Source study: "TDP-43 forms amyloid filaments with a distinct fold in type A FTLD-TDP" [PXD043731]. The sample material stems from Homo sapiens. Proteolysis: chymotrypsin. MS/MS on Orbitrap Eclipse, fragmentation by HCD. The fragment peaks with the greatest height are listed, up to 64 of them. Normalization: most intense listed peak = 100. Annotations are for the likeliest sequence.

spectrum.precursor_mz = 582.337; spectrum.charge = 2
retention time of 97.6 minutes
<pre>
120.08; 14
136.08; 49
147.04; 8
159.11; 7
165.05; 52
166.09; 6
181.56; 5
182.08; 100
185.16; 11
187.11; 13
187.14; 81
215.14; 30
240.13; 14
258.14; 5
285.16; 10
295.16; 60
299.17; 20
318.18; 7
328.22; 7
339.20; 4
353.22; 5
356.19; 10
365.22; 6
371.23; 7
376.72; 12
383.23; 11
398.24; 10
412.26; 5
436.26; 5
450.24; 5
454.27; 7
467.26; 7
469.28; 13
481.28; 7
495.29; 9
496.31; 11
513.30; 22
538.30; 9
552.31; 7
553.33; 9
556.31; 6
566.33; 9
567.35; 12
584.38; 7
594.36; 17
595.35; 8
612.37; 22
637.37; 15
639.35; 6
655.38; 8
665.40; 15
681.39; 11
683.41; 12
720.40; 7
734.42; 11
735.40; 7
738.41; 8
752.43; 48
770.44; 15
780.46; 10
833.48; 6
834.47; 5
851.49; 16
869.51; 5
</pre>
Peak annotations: 182.08 (y1 +Y) | 295.16 (y2 +L) | 215.14 (b2 +TI) | 328.22 (b3 +I) | 513.30 (b5 +GQ) | 612.37 (b6 +V) | 683.41 (b7 +A) | 770.44 (b8 +S) | 869.51 (b9 +V) | 495.29 (b5-H2O) | 594.36 (b6-H2O) | 665.40 (b7-H2O) | 752.43 (b8-H2O) | 851.49 (b9-H2O) | 187.14 (a2) | 584.38 (a6) | 159.11 (int(SV-CO)) | 187.11 (int(SV)) | 240.13 (int(VAS-H2O)) | 258.14 (int(VAS)) | 285.16 (int(GQV)) | 299.17 (int(IGQ)) | 356.19 (int(GQVA)) | 371.23 (int(ASVL)) | 398.24 (int(IGQV)) | 412.26 (int(IIGQ)) | 136.08 (Imm-Y)
Rank 1: TIIGQVASVLY
How sure: high
Next best: none close
Modified residues: none
Formula: C54H90N12O16
Calculated mass: 1162.6598 Da
Share of listed intensity explained: 64%
Bond coverage: 8 of 10
Source protein: Cytochrome b (MT-CYB, P00156)
Species: Homo sapiens
Neutral mass: 1162.659 Da